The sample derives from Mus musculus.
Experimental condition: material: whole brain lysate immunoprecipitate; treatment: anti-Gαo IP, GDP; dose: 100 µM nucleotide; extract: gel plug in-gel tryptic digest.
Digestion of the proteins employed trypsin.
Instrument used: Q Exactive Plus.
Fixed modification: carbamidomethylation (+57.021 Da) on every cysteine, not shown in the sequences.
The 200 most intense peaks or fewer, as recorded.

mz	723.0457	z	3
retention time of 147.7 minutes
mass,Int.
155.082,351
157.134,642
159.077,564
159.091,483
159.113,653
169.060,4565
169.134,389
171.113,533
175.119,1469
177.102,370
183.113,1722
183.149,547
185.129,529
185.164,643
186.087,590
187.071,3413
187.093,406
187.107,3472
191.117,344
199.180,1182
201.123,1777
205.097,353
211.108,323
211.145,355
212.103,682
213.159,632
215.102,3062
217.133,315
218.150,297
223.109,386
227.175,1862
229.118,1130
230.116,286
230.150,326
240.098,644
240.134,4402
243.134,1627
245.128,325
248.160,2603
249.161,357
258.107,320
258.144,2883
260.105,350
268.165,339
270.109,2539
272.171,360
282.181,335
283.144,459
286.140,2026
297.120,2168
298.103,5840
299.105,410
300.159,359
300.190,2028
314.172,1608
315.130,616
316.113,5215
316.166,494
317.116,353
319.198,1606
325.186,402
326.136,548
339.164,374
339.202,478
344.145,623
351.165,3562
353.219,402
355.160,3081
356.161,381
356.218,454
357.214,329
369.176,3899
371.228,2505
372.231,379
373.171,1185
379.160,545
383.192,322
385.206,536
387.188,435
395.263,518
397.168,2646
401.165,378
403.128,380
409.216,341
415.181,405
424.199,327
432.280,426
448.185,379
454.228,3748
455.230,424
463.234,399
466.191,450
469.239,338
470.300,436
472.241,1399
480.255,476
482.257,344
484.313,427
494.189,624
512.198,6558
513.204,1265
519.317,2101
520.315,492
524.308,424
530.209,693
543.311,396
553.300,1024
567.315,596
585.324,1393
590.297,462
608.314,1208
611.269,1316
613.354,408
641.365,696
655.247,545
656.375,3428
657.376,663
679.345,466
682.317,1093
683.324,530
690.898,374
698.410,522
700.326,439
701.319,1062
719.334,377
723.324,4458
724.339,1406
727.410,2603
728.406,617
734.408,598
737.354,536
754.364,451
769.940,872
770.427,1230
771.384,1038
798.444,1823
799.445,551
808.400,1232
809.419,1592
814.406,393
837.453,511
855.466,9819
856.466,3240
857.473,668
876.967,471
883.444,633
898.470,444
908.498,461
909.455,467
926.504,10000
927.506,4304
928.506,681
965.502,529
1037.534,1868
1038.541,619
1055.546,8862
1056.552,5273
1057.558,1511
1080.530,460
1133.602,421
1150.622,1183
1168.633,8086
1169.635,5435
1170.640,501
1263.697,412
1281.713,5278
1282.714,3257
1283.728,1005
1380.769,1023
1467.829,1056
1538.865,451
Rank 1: EGQ(+0.98)VDVASVLLEAGAAHSLATK (98%)
PTMs: deamidation on Q3 | Monoisotopic mass: 2166.1168 Da | Precursor error: -0.7 ppm | Explained intensity: 72% | Cleavages seen: 19 of 21 | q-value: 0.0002 | Precursor neutral mass: 2166.115 Da | Stretches of unproven order: E1-G2, T21-K22
Annotated peaks: 157.134 [int(LA-CO)], 159.077 [a2], 159.113 [int(SV-CO)], 169.060 [b2-H2O], 171.113 [int(VA)], 183.113 [int(SL-H2O)], 185.129 [int(LA)], 185.164 [int(VL-CO)], 187.071 [b2], 187.107 [int(SV)], 199.180 [int(LL-CO)], 201.123 [int(SL)], 213.159 [int(VL)], 215.102 [int(VD)], 227.175 [int(LL)], 229.118 [int(Q(+0.98)V)], 230.150 [y2-H2O], 240.098 [int(EAG-H2O)], 240.134 [int(VAS-H2O)], 243.134 [int(LE)], 248.160 [y2], 249.161 [y2 isotope], 258.107 [int(EAG)], 258.144 [int(VAS)], 282.181 [int(SVL-H2O)], 286.140 [int(GQ(+0.98)V)], 298.103 [b3-H2O], 299.105 [b3-H2O isotope], 300.190 [int(SVL)], 314.172 [int(VDV)], 316.113 [b3], 317.116 [b3 isotope], 319.198 [y3], 344.145 [int(Q(+0.98)VD)], 356.218 [int(LLE)], 357.214 [int(VASV)], 371.228 [int(ASVL)], 372.231 [int(ASVL) isotope], 373.171 [int(DVAS)], 385.206 [int(VDVA)], 387.188 [a4], 397.168 [b4-H2O], 401.165 [int(GQ(+0.98)VD)], 409.216 [int(AHSL)], 415.181 [b4], 432.280 [y4], 512.198 [b5-H2O], 513.204 [b5-H2O isotope], 519.317 [y5], 530.209 [b5], 611.269 [b6-H2O], 641.365 [y13++], 656.375 [y6], 657.376 [y6 isotope], 690.898 [y14++], 727.410 [y7], 728.406 [y7 isotope], 734.408 [y15++], 769.940 [y16++], 798.444 [y8], 799.445 [y8 isotope], 837.453 [y9-H2O], 855.466 [y9], 856.466 [y9 isotope], 857.473 [y9 2nd isotope], 876.967 [y18++], 908.498 [y10-H2O], 926.504 [y10], 927.506 [y10 isotope], 928.506 [y10 2nd isotope], 1037.534 [y11-H2O], 1038.541 [y11-H2O isotope], 1055.546 [y11], 1056.552 [y11 isotope], 1057.558 [y11 2nd isotope], 1150.622 [y12-H2O], 1168.633 [y12], 1169.635 [y12 isotope], 1170.640 [y12 2nd isotope], 1263.697 [y13-H2O], 1281.713 [y13], 1282.714 [y13 isotope], 1283.728 [y13 2nd isotope], 1380.769 [y14], 1467.829 [y15], 1538.865 [y16]